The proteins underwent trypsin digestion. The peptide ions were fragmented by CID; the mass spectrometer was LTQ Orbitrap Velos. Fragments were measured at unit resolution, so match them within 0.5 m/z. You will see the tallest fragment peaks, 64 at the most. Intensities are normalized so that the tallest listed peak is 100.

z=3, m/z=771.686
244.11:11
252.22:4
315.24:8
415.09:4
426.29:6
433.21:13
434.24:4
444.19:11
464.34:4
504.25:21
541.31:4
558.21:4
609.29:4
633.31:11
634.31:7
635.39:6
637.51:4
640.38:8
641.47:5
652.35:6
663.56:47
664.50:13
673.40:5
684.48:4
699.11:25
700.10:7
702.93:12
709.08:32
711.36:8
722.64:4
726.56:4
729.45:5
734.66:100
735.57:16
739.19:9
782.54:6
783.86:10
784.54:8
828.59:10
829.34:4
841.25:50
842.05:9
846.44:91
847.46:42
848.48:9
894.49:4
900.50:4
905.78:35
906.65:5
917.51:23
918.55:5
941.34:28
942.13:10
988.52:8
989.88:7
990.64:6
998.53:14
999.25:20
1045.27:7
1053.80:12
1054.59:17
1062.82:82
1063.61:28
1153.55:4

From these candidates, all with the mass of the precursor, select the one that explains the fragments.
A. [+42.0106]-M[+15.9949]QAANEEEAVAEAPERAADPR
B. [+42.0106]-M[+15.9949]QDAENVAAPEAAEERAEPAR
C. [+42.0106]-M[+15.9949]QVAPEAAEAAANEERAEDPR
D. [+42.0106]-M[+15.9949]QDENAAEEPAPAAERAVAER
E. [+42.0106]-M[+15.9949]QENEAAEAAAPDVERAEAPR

Select B ([+42.0106]-M[+15.9949]QDAENVAAPEAAEERAEPAR). Number of matched b and y ions: 4 for A, 17 for B, 5 for C, 5 for D and 7 for E.

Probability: 0.99
Assignments: y14^2 (734.66) | b7 (846.44) | y20^2 (1062.82) | y16^2 (841.25) | y12^2 (663.56) | b7 13C (847.46) | y17^2 (905.78) | y20^3 (709.08) | y18^2 (941.34) | y13^2 (699.11) | b8 (917.51) | b4 (504.25) | y19^2 (998.53) | b3 (433.21) | y20-H2O^2 (1053.80) | b5 (633.31) | y15^2 (783.86) | y7 (828.59) | b9 (988.52) | b8 13C (918.55) | b8-NH3 (900.50) | b7-NH3 (829.34) | b3 13C (434.24) | y10-H2O^2 (541.31)